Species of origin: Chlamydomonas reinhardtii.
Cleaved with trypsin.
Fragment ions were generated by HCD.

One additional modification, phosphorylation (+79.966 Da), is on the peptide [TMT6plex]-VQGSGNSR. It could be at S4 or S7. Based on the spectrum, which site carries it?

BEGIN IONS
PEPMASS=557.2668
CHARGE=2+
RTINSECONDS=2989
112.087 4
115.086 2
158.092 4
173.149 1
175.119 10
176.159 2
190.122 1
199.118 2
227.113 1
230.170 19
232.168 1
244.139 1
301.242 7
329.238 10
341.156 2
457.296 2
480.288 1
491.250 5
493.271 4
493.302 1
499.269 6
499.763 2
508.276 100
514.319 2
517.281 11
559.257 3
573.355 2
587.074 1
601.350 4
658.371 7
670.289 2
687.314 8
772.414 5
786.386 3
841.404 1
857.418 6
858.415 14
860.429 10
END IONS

The modification is located at S7, i.e. [TMT6plex]-VQGSGNS[Phospho]R. The ions b4 at 601.350, b5 at 658.371 and b6 at 772.414 fit S7 and not S4.

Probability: 0.99
Fragment matches: immonium R-17 112.09; y1-17 158.09; y1 175.12; cleaved tag 230.17; y2-98 244.14; a1 301.24; b1 329.24; b2 457.30; precursor-98(2+) 508.28; b3 514.32; y6-98 559.26; a4 573.36; b4 601.35; b5 658.37; y7-98 687.31; b6 772.41